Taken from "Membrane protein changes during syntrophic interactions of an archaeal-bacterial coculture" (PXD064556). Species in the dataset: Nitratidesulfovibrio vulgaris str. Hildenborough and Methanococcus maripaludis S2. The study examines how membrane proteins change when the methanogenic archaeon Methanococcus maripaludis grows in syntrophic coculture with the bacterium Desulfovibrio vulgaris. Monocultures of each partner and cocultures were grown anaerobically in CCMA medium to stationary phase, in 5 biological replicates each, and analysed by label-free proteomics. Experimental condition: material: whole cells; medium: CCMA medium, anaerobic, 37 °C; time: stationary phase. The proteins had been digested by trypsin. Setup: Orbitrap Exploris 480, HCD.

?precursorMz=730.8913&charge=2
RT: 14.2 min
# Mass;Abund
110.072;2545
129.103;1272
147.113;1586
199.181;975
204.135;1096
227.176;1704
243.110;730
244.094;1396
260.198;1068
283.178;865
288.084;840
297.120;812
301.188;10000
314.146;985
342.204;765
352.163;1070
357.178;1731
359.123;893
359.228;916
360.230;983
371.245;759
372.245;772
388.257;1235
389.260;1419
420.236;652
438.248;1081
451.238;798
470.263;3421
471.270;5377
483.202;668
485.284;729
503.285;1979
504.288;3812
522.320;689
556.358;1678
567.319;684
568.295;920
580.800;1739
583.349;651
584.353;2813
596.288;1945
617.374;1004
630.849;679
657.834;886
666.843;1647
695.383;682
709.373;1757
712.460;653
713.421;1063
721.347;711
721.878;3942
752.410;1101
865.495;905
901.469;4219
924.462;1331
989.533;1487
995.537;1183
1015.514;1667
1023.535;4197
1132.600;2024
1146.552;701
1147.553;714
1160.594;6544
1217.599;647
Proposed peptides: {"AE(+14.02)HMILGTGVHPGK": "70%", "other": "30%"}
Peaks accounted for: y3 = 301.188, b11 = 1160.594, b10 = 1023.535, imm(H) = 110.072, a11 = 1132.600, b5 = 596.288, b6 = 709.373, b11(2+) = 580.800, IL internal = 227.176, y1 = 147.113, b9 = 924.462, y1-18 = 129.103, a10 = 995.537, y8 = 752.410, y2 = 204.135, y4 = 438.248, b3 = 352.163, IL-28 internal = 199.181, a5 = 568.295, y9 = 865.495, b13(2+) = 657.834, y3-18 = 283.178, y7 = 695.383, b4 = 483.202, y4-18 = 420.236